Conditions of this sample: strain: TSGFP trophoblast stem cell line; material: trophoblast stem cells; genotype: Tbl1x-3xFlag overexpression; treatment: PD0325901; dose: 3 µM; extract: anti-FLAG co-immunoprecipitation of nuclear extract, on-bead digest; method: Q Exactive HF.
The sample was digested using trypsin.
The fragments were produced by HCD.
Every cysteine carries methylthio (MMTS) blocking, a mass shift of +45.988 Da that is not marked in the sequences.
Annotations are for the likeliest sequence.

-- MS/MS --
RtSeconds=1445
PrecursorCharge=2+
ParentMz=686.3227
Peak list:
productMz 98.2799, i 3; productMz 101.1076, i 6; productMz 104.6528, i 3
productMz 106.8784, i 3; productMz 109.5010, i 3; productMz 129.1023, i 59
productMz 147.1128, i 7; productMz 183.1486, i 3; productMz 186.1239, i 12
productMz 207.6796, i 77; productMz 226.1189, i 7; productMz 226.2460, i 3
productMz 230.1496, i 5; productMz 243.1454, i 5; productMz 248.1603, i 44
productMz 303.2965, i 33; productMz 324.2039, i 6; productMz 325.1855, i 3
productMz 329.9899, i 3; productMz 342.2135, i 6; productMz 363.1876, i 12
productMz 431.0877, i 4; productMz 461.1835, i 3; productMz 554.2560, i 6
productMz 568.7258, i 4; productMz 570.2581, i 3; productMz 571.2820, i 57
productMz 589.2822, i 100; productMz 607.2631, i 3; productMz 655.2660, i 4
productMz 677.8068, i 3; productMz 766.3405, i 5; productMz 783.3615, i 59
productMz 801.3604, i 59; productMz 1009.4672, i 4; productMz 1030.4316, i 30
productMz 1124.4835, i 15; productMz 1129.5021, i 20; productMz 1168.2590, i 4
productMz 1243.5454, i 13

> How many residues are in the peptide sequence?
The peptide is 13 residues long.

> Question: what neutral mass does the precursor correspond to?
Take the m/z, subtract 1.00728, multiply what remains by 2, and you get 1370.631 Da.

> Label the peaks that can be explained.
y5 589.28; y7 801.36; b8 783.36; y1-H2O 129.10; b6 571.28; y2 248.16; y10 1030.43; y11 1129.50; b11 1124.48; y12 1243.55; y3 363.19; b2-NH3 226.12; y1 147.11; a1 101.11; b3 342.21; b3-H2O 324.20; b6-NH3 554.26; y2-H2O 230.15; b8-NH3 766.34; b2 243.15; b10 1009.47; b3-NH3 325.19; prec-NH3++ 677.81

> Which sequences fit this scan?
KNVGGDPDPEDTK
Match confidence: 0.99

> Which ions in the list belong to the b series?
b2, b3, b6, b8, b10 and b11.

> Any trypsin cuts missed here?
Uncut after K1; total 1.

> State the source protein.
Protein TASOR (Tasor, Q69ZR9), residues 688 to 700.